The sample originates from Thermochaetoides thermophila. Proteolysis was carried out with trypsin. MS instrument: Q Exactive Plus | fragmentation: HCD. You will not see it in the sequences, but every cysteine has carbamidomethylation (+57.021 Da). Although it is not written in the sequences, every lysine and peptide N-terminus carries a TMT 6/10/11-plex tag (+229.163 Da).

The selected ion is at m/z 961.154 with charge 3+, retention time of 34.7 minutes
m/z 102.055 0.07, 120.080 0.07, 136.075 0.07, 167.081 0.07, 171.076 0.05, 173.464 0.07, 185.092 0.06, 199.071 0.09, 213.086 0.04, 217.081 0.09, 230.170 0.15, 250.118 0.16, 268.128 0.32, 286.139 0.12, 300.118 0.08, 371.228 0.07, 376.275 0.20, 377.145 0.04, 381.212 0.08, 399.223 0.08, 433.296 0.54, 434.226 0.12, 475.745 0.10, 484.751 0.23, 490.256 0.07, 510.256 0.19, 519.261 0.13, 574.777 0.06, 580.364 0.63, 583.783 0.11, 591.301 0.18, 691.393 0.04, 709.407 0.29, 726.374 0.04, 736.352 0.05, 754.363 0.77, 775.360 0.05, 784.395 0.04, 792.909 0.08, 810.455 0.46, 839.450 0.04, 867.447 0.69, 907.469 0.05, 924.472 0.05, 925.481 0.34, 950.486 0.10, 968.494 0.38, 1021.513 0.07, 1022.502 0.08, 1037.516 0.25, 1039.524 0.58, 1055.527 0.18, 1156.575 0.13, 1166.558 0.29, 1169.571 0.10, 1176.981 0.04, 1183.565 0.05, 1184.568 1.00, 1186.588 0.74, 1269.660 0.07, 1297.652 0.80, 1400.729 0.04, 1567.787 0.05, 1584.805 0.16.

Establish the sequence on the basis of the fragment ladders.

A precursor at m/z 961.154 with charge 3+ means a neutral mass of 2880.440 Da.

The y series goes from the C-terminus, and its starting value is water plus a proton (19.018):
y1 376.275: +357.257 = K(+229.16)
y2 433.296: +57.021 = G
y3 580.364: +147.068 = F
y4 709.407: +129.043 = E
y5 810.455: +101.048 = T
y6 925.481: +115.026 = D
y7 1039.524: +114.043 = N
y8 1186.588: +147.064 = F
y10 1400.729: +214.141 = possibly L/I + T
y12 1584.805: +184.076 = possibly P + S
Remaining mass between the last y ion and MH+: 1296.64 = a gap, left open

We read the b series from the N-terminus, starting from a proton (1.007):
b2 490.256: +489.249 = possibly E + M, after taking off the terminal +229.16
b3 591.301: +101.045 = T
b4 754.363: +163.062 = Y
b5 867.447: +113.084 = L/I
b6 968.494: +101.047 = T
b7 1055.527: +87.033 = S
b8 1184.568: +129.041 = E
b9 1297.652: +113.084 = L/I

Together the steps give [gap 489.249]TYLTSEL[gap 184.076][gap 214.141]FNDTEFGK, with each open stretch written as its mass. L is written for L/I.

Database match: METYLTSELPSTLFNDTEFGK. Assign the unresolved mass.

[+229.1629]-ME accounts for the 489.249 gap (calc. 489.246).
PS accounts for the 184.076 gap (calc. 184.085).
TL accounts for the 214.141 gap (calc. 214.132).
Peptide mass: 2880.451 Da (calculated).

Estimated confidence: 99%
Peak labels: 376.275 is y1 +K, 433.296 is y2 +G, 580.364 is y3 +F, 709.407 is y4 +E, 810.455 is y5 +T, 925.481 is y6 +D, 1039.524 is y7 +N, 1186.588 is y8 +F, 1400.729 is y10 +TL, 1584.805 is y12 +PS, 792.909 is y12(2+), 490.256 is b2 +ME, 591.301 is b3 +T, 754.363 is b4 +Y, 867.447 is b5 +L, 968.494 is b6 +T, 1055.527 is b7 +S, 1184.568 is b8 +E, 1297.652 is b9 +L, 691.393 is y4-H2O, 907.469 is y6-H2O, 1021.513 is y7-H2O, 1022.502 is y7-NH3, 1169.571 is y8-NH3, 1567.787 is y12-NH3, 784.395 is y12-NH3(2+), 736.352 is b4-H2O, 950.486 is b6-H2O, 1037.516 is b7-H2O, 1166.558 is b8-H2O, 839.450 is a5, 1156.575 is a8, 1269.660 is a9, 167.081 is internal PS-H2O, 185.092 is internal PS, 199.071 is internal SE-H2O, 217.081 is internal SE, 268.128 is internal PST-H2O, 286.139 is internal PST, 377.145 is internal FND, 399.223 is internal LPST, 102.055 is imm. E, 120.080 is imm. F, 136.075 is imm. Y, 230.170 is whole tag